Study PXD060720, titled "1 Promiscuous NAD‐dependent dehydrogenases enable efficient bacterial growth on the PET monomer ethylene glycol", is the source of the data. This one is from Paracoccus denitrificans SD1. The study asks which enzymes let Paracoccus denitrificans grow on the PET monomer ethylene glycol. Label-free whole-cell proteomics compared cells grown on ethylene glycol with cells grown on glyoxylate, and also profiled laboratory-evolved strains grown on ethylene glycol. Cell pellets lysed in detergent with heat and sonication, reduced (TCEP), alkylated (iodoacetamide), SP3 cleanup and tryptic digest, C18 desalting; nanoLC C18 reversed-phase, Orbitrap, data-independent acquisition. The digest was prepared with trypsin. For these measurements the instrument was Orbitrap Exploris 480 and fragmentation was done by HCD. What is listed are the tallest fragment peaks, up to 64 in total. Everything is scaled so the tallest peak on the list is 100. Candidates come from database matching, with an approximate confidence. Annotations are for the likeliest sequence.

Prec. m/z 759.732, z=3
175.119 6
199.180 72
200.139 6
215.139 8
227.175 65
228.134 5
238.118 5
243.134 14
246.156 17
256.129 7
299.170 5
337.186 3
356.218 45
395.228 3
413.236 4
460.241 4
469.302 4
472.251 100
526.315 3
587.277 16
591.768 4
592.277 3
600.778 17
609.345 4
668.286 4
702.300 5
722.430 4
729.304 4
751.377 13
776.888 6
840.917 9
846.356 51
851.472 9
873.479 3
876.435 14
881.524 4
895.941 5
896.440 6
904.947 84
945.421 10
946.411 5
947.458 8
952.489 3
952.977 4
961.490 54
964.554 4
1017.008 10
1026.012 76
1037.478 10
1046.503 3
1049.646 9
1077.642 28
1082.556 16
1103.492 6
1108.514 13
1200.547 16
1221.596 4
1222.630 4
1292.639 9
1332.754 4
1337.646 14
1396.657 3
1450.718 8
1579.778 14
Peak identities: 472.25 y4 | 904.95 y18++ | 1026.01 y20++ | 199.18 a2 | 227.18 b2 | 961.49 y19++ | 846.36 y8 | 356.22 b3 | 1077.64 b10 | 600.78 y12++ | 246.16 y2 | 587.28 y5 | 1082.56 y21++ | 1200.55 y12 | 243.13 LE internal | 876.44 y17++ | 945.42 y9 | 1017.01 y20-H2O++ | 840.92 y16++ | 1049.65 a10 | 215.14 LE-CO internal | 256.13 PGT internal | 175.12 y1 | 776.89 y15++ | 1103.49 y11 | 896.44 y18-NH3++ | 238.12 PGT-H2O internal | 702.30 y6 | 895.94 y18-H2O++ | 881.52 b8 | 469.30 b4 | 952.98 y19-NH3++ | 413.24 LELG internal | 591.77 y12-H2O++ | 1332.75 b13 | 1396.66 y14 | 952.49 y19-H2O++
Suggested sequence: ILELGAQRPVPGTVSGDDPEAR
Match confidence: near certain
Other possibilities: none
Modifications: none
Theoretical neutral mass: 2276.1761 Da
Matched intensity: 83%
Bond coverage: 17 of 21
Protein match: Biopolymer transporter ExbB (Pden_1405, A1B1W2)
Stretches of unproven order: P9-V10, G12-T13, S15-G16, P19-E20